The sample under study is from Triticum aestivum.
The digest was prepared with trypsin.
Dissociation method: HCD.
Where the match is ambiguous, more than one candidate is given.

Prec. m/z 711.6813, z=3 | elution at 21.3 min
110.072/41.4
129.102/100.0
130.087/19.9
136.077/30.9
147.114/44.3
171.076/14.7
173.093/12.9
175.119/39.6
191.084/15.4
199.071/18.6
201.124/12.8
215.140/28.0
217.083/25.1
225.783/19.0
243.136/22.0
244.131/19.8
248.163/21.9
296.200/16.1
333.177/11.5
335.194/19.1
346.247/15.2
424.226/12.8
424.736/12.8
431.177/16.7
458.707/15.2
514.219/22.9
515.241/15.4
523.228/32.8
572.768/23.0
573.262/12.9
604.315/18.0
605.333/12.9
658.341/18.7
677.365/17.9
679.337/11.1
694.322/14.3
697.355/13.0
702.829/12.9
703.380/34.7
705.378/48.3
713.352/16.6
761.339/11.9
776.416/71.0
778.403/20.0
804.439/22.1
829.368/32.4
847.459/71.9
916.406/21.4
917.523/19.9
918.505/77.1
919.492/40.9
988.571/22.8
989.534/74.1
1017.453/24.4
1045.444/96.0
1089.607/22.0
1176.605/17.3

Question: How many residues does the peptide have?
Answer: Number of residues: 21.

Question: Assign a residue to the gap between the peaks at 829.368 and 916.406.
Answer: Spacing 87.038 -> serine (S), residue mass 87.032.

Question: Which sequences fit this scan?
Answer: KDAAEGQESEVAAAATEEAKK (prob. 0.99)

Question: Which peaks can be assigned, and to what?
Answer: 129.102 = y1-H2O, 130.087 = y1-NH3, 147.114 = y1, 173.093 = AT internal, 199.071 = ES-H2O internal, 217.083 = ES internal, 244.131 = b2, 346.247 = y3, 424.226 = y8 2+, 431.177 = ATEE internal, 458.707 = b9 2+, 514.219 = b10-H2O 2+, 515.241 = b5, 523.228 = b10 2+, 572.768 = b11 2+, 705.378 = y6, 776.416 = y7, 829.368 = b8, 847.459 = y8, 916.406 = b9, 918.505 = y9, 989.534 = y10, 1017.453 = a10, 1045.444 = b10